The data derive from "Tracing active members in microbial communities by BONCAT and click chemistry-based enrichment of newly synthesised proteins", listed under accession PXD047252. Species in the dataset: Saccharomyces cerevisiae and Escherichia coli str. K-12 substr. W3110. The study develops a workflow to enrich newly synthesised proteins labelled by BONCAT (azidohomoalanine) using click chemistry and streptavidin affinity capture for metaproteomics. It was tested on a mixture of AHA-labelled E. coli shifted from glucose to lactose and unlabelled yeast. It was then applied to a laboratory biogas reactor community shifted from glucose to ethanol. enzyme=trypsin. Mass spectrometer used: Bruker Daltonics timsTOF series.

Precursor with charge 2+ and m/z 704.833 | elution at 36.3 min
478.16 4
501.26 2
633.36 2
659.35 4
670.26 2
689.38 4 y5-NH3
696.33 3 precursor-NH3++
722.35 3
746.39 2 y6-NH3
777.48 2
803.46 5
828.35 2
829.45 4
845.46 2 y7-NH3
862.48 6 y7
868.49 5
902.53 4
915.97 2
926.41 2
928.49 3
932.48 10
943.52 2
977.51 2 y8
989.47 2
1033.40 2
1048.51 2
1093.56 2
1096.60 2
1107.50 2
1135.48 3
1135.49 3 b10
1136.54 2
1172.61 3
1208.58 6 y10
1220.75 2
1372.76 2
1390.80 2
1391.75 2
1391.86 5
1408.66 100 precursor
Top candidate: AEAC[Carbamidomethyl]DVGFREVR - 85%; anything else - 15%
Monoisotopic mass: 1407.6565 Da | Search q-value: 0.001 | Protein match: Beta-galactosidase (lacZ, Q8X685) | Protein positions: 326-337 | Neutral mass: 1407.651 Da | Order not fixed by the main ion series: A1-E2, A3-C4, V6-E10, V11-R12